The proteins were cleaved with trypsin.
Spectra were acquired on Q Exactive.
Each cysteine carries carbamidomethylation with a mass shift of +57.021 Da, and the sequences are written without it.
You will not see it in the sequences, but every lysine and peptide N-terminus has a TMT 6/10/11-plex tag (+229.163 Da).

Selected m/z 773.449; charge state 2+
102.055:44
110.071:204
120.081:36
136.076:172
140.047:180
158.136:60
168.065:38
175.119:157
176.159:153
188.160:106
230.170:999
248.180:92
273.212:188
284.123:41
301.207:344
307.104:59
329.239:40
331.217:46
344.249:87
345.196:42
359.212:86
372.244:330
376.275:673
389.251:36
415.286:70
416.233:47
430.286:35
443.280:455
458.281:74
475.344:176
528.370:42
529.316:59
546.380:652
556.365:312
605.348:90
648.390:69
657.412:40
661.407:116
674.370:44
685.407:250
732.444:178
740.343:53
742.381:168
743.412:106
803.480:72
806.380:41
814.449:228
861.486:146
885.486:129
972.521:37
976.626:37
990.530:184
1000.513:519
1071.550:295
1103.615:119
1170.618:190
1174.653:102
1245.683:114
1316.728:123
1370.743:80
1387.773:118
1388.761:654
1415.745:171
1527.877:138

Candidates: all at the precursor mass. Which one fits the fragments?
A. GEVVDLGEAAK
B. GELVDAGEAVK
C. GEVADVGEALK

Option B. The number of matched b and y ions is 3 for A, 12 for B and 3 for C.

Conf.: 99%
Identified fragments:
230.17  tag ion
376.28  y(1)
546.38  y(3)
1000.51  b(8)
1071.55  b(9)
814.45  b(6)
1170.62  b(10)
732.44  y(5)
475.34  y(2)
743.41  b(5)
803.48  y(6)
529.32  b(3)
416.23  b(2)
102.06  imm(E)
528.37  y(3)-H2O
657.41  y(4)-H2O
972.52  a(8)